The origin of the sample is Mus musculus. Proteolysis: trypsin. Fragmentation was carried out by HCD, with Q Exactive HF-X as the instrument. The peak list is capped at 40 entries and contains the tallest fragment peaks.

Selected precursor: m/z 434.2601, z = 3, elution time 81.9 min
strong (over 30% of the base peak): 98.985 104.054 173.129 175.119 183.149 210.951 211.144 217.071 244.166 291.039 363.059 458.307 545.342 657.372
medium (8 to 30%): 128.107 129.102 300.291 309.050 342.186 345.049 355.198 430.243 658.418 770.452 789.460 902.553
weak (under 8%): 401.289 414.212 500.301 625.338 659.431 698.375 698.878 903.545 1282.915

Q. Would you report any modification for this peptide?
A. Negative.

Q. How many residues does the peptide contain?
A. Number of residues: 12.

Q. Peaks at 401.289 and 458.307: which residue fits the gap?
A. The observed gap, 57.018, agrees with the residue mass of glycine (G), 57.021.

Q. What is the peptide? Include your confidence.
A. SITPLMLSGIIR
Reliability: secure

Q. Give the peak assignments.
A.
m/z 175.119: y1
m/z 401.289: y3
m/z 458.307: y4
m/z 545.342: y5
m/z 658.418: y6
m/z 789.460: y7
m/z 902.553: y8
m/z 500.301: y9 2+
m/z 625.338: b6-H2O
m/z 173.129: a2
m/z 342.186: int(PLM)
m/z 104.054: imm. M

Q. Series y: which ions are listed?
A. y1, y3, y4, y5, y6, y7, y8 and y9.

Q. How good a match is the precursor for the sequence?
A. The theoretical m/z is 434.2601, which gives an error of 0.0 ppm.

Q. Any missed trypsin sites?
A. Missed cleavages: none.

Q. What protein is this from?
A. Lysine-specific demethylase 2B (Kdm2b, Q6P1G2), residues 1085 to 1096.